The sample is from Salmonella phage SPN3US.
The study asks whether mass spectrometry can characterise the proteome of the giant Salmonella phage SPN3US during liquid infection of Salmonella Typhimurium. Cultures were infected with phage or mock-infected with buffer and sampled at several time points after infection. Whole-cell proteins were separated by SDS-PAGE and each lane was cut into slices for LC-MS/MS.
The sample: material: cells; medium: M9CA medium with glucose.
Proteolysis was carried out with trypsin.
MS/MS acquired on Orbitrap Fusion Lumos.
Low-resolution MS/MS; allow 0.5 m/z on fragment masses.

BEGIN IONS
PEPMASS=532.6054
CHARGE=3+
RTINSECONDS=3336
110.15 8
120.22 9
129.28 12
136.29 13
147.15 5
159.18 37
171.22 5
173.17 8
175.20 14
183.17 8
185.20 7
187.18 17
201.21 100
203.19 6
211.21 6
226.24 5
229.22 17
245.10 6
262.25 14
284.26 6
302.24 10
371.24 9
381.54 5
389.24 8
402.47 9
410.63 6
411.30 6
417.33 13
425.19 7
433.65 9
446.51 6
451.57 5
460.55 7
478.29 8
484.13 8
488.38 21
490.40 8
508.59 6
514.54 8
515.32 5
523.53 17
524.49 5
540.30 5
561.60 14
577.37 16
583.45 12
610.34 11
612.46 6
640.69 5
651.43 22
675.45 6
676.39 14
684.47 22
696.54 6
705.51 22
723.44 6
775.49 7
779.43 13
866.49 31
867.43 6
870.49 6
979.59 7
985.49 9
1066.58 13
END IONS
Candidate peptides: {"DLSDVSLSQYAGK(cam)R": "likely, 75%"}
Precursor neutral mass: 1594.794 Da
Assignments: y1 +R 175.20, y3 +GK(cam) 417.33, y4 +A 488.38, y5 +Y 651.43, y6 +Q 779.43, y7 +S 866.49, y7²⁺ 433.65, y8 +L 979.59, y8²⁺ 490.40, y9 +S 1066.58, y10²⁺ +V 583.45, y12²⁺ +SD 684.47, b2 +DL 229.22, y12-H2O²⁺ 675.45, b2-H2O 211.21, a2 201.21, y7 13C 867.43